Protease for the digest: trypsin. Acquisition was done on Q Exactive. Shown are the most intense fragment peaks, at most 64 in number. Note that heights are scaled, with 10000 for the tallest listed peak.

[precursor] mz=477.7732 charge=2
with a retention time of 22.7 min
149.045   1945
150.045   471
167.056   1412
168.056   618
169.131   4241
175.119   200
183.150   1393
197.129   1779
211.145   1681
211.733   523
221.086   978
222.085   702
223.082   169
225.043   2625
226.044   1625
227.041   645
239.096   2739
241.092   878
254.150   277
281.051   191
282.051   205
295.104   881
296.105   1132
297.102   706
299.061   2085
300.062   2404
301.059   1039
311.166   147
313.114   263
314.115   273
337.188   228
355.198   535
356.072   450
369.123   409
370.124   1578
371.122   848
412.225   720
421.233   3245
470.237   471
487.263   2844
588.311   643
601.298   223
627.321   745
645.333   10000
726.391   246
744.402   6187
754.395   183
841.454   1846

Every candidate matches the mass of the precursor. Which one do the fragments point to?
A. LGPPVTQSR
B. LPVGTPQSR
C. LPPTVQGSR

B
A count of matched b and y ions gives 3 for A, 8 for B and 5 for C.

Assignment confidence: 0.99
Explained peaks: 175.12 = y1, 183.15 = a2, 197.13 = int PV, 211.15 = b2, 254.15 = int PVG, 355.20 = int PVGT, 412.23 = y8-H2O++, 421.23 = y8++, 470.24 = y4-NH3, 487.26 = y4, 588.31 = y5, 627.32 = y6-H2O, 645.33 = y6, 726.39 = y7-H2O, 744.40 = y7, 841.45 = y8